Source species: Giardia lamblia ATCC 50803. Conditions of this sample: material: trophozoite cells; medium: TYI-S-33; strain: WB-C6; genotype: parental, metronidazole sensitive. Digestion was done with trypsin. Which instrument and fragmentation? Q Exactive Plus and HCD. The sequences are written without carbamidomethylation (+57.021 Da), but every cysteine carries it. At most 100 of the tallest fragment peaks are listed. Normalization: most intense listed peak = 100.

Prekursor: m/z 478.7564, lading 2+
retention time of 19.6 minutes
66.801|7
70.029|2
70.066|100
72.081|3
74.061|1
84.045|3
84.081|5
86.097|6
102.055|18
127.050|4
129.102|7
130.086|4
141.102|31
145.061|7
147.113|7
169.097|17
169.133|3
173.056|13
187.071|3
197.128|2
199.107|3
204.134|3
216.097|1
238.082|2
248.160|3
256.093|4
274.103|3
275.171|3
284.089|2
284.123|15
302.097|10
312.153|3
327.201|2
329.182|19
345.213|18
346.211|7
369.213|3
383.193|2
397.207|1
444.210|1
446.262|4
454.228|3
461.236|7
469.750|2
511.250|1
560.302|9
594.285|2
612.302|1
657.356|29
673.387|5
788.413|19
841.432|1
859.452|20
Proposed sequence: PADINTPTK - near certain, 99%
Modifications: none | Mass error: +0.8 ppm | Matched intensity: 69% | Bonds covered: 8 of 8 | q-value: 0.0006 | Organism: Giardia intestinalis | Precursor neutral mass: 955.498 Da | Stretches of unproven order: none
Interpreted peaks: 147.113: y(1); 248.160: y(2); 345.213: y(3); 446.262: y(4); 560.302: y(5); 673.387: y(6); 788.413: y(7); 859.452: y(8); 169.097: b(2); 284.123: b(3); 397.207: b(4); 511.250: b(5); 612.302: b(6); 129.102: y(1)-H2O; 130.086: y(1)-NH3; 327.201: y(3)-H2O; 841.432: y(8)-H2O; 594.285: b(6)-H2O; 141.102: a(2); 369.213: a(4); 469.750: prec-H2O++; 187.071: internal AD; 199.107: internal TP; 216.097: internal NT; 329.182: internal INT; 444.210: internal DINT; 70.066: imm P; 74.061: imm T; 84.081: imm K-NH3; 86.097: imm L/I